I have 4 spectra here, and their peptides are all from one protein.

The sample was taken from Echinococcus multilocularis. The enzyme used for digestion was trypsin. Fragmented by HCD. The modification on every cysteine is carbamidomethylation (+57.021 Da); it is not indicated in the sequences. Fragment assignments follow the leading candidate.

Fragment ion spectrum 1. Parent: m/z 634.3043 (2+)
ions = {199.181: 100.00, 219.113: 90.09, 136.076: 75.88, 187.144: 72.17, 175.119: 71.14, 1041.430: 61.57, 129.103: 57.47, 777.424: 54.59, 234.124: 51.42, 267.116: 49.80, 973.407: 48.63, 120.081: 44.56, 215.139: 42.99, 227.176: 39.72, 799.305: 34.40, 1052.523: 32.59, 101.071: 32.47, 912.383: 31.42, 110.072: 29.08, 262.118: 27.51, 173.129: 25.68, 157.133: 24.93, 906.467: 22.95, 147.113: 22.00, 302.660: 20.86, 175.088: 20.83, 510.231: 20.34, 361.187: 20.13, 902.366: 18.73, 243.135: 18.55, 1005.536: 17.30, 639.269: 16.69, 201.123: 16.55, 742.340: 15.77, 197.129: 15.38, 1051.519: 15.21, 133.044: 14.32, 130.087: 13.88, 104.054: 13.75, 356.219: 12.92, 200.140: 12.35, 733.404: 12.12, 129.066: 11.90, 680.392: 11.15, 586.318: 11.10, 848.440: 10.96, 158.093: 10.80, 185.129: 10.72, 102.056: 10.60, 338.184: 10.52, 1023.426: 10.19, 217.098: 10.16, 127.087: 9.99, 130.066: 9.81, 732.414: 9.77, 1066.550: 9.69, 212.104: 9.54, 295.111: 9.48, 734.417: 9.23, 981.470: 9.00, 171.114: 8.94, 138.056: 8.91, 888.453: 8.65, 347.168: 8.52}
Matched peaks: 102.056 is imm. E, 133.044 is imm. C(cam), 136.076 is imm. Y, 158.093 is y(1)-NH3, 175.119 is y(1), 199.181 is a(2), 227.176 is b(2), 347.168 is y(3), 356.219 is b(3), 510.231 is y(4), 639.269 is y(5), 799.305 is y(6), 912.383 is y(7), 1023.426 is y(8)-H2O, 1041.430 is y(8)
First choice: IIELCEYGDR (prob. 99%)

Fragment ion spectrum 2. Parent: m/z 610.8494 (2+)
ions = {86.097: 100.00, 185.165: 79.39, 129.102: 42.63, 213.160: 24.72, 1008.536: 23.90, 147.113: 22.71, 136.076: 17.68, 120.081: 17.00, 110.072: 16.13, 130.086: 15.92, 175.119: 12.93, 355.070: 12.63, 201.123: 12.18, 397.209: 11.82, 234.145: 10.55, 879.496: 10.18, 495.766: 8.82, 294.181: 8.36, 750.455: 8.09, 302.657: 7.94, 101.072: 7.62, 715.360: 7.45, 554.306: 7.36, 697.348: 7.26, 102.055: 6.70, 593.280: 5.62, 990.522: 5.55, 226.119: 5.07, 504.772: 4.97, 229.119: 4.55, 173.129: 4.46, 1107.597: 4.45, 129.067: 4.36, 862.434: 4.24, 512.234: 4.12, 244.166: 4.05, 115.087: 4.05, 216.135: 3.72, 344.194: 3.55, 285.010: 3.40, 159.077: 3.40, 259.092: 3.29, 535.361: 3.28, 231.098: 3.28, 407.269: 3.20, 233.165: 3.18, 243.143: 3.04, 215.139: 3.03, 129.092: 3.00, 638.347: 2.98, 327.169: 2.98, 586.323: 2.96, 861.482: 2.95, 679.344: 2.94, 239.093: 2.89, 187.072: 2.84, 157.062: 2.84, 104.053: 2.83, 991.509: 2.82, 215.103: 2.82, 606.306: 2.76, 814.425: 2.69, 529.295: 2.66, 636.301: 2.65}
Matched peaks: 86.097 is imm. L/I, 102.055 is imm. E, 120.081 is imm. F, 129.102 is y(1)-H2O, 130.086 is y(1)-NH3, 147.113 is y(1), 185.165 is a(2), 201.123 is internal VE-CO, 213.160 is b(2), 229.119 is internal VE, 231.098 is internal ET, 243.143 is internal NK, 259.092 is internal EE, 294.181 is y(2), 344.194 is internal TNK, 407.269 is y(3), 495.766 is y(8)-H2O^2, 504.772 is y(8)^2, 535.361 is y(4), 554.306 is y(9)^2, 750.455 is y(6), 814.425 is b(7), 861.482 is y(7)-H2O, 879.496 is y(7), 990.522 is y(8)-H2O, 991.509 is y(8)-NH3, 1008.536 is y(8), 1107.597 is y(9)
First choice: IVEETNKLFK (prob. 99%)

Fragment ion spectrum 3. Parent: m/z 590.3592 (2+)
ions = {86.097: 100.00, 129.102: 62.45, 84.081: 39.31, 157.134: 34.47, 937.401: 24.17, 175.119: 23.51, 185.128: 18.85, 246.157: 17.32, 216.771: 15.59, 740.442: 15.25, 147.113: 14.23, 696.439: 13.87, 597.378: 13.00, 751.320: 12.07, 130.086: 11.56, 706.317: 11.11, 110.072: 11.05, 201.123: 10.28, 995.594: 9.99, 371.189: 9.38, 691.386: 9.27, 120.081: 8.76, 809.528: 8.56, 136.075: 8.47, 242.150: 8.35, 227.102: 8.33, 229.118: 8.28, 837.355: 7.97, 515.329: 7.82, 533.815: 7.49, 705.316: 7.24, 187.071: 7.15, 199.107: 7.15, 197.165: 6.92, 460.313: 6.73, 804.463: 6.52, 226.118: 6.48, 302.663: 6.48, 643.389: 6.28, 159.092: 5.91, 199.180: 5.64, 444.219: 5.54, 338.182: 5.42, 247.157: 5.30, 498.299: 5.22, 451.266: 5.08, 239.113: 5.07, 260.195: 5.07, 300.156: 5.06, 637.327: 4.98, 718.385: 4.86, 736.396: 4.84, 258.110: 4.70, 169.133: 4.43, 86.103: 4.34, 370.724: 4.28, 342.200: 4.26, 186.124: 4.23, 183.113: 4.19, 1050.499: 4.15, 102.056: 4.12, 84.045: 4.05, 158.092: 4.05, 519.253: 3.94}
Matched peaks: 84.045 is imm. E-H2O, 84.081 is imm. K-NH3, 86.097 is imm. L/I, 102.056 is imm. E, 110.072 is imm. H, 129.102 is y(1)-H2O, 130.086 is y(1)-NH3, 147.113 is y(1), 157.134 is a(2), 185.128 is b(2), 242.150 is b(3), 258.110 is internal AGE, 260.195 is y(2), 300.156 is internal GEI, 338.182 is internal VHT, 342.200 is internal EIV, 371.189 is b(4), 451.266 is internal IVHT, 460.313 is y(4), 498.299 is y(9)^2, 533.815 is y(10)^2, 597.378 is y(5), 696.439 is y(6), 809.528 is y(7), 995.594 is y(9)
First choice: LAGEIVHTVLK (prob. 99%)

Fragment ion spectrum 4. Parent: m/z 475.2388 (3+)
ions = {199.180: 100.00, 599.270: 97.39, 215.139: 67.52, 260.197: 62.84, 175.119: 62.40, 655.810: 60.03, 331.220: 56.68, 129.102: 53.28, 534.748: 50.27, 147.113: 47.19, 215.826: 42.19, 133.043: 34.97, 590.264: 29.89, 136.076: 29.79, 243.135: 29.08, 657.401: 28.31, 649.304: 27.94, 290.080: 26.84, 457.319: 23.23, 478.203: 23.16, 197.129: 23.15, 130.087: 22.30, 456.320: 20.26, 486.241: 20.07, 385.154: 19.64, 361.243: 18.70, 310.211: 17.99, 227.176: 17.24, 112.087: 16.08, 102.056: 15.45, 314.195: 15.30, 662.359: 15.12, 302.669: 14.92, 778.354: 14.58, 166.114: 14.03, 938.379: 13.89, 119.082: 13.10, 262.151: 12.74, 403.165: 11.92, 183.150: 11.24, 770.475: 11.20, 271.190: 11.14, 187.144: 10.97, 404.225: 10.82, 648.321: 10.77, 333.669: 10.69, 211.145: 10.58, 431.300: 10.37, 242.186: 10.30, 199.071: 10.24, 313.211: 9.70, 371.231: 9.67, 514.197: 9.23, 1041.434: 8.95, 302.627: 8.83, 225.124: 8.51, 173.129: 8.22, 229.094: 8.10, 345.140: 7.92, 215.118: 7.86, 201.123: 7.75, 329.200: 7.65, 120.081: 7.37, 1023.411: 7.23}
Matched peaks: 102.056 is imm. E, 112.087 is imm. R-NH3, 133.043 is imm. C(cam), 136.076 is imm. Y, 166.114 is y(2)^2, 175.119 is y(1), 199.180 is a(2), 227.176 is b(2), 243.135 is y(4)-H2O^2, 290.080 is internal CE, 313.211 is y(2)-H2O, 314.195 is y(2)-NH3, 331.220 is y(2), 333.669 is y(5)^2, 385.154 is internal ELC-H2O, 403.165 is internal ELC, 478.203 is y(7)^2, 486.241 is y(4)-NH3, 534.748 is y(8)^2, 590.264 is y(9)-H2O^2, 599.270 is y(9)^2, 648.321 is y(5)-H2O, 649.304 is y(5)-NH3, 655.810 is y(10)^2, 778.354 is y(6)-NH3, 938.379 is y(7)-NH3
First choice: IIELCEYGDRR (prob. 99%)

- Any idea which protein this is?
  Proliferation associated protein 2G4 (EmuJ_000781200, A0A068YAE1).

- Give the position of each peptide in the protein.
  LAGEIVHTVLK (23-33), IIELCEYGDR (45-54), IIELCEYGDRR (45-55), IVEETNKLFK (56-65).

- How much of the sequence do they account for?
  32 of 388 residues, which is 8%.